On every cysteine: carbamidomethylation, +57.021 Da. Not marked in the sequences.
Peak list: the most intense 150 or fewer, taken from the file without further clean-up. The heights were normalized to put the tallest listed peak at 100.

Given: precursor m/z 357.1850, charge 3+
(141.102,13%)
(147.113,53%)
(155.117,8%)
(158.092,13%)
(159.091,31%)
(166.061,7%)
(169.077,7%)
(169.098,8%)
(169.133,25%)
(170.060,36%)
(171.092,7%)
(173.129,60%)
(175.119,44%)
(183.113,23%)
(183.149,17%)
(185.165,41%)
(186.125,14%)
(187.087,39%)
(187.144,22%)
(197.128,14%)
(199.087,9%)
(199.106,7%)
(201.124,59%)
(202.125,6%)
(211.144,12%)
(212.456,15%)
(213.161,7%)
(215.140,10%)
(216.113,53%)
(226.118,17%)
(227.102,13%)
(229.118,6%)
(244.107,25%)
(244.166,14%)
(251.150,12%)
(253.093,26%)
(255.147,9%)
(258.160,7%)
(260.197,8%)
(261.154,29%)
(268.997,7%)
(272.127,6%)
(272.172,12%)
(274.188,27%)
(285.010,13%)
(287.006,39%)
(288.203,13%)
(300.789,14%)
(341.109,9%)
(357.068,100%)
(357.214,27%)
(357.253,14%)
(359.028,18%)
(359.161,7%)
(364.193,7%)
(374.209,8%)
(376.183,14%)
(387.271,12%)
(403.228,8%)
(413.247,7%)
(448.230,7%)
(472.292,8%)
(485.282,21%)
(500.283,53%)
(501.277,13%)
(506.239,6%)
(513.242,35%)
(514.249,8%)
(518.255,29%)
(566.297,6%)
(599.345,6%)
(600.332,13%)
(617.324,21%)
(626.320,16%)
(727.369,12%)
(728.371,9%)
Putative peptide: GWVTIHDNK
Conf.: 0.99
Modified residues: none | Formula: C48H72N14O14 | Calculated monoisotopic mass: 1068.5352 Da | Mass error: -1.9 ppm | Backbone bonds with an ion: 7 of 8 | Protein's organism: Rattus norvegicus | Measured neutral mass: 1068.533 Da | Residues whose order the peaks leave open: G1-W2
Fragment annotation: 147.113 [y1] | 159.091 [imm. W] | 216.113 [a2] | 244.107 [b2] | 261.154 [y2] | 359.161 [y3-NH3] | 364.193 [y6++] | 376.183 [y3] | 500.283 [internal WVTI] | 513.242 [y4] | 514.249 [y4 M+1] | 626.320 [y5] | 727.369 [y6] | 728.371 [y6 M+1]

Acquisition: Source organism: Rattus norvegicus. Sample conditions: strain: Sprague-Dawley; material: liver; treatment: none (standard diet alone); dose: 0 mg/kg body weight; medium: standard diet; time: 12 weeks. Protease used: trypsin. Instrument used: Q Exactive. Fragmentation used: HCD.